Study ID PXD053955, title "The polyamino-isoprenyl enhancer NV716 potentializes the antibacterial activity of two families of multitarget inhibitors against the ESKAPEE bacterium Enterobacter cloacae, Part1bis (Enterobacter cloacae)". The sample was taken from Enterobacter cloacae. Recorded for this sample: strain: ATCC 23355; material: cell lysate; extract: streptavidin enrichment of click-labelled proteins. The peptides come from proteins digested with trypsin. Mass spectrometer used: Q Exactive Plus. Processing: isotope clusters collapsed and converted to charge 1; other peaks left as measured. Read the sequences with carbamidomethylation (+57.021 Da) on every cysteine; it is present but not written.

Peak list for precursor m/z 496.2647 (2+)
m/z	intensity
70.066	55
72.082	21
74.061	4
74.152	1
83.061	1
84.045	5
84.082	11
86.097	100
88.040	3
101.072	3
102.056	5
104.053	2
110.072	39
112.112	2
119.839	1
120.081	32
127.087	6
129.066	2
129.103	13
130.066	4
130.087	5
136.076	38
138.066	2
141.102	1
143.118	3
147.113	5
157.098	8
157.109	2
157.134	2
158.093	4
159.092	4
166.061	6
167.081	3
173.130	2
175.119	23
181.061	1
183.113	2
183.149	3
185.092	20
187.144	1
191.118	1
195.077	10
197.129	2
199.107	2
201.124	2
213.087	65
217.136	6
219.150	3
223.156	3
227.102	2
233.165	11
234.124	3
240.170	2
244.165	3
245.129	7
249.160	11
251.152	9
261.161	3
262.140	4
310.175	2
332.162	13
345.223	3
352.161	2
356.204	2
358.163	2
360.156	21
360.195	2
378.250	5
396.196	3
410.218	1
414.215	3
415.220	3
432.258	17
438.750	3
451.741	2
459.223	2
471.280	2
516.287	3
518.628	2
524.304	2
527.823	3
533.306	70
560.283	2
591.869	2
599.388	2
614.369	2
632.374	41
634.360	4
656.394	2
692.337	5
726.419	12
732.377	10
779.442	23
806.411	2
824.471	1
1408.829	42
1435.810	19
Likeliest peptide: [Formyl]-SPFVTSGIR - 0.60; else S[Formyl]PFVTSGIR - 0.30
Observed mass: 990.515 Da
Interpreted peaks, assuming the first:
  70.066 imm. P
  72.082 imm. V
  74.061 imm. T
  86.097 imm. L/I
  88.040 a1
  120.081 imm. F
  157.109 y1-H2O
  158.093 y1-NH3
  173.130 VT-CO internal
  175.119 y1
  183.113 VT-H2O internal
  185.092 a2
  195.077 b2-H2O
  201.124 VT internal
  213.087 b2
  217.136 PF-CO internal
  245.129 PF internal
  332.162 a3
  345.223 y3
  360.156 b3
  432.258 y4
  438.750 y8++
  459.223 b4
  533.306 y5
  614.369 y6-H2O
  632.374 y6
  779.442 y7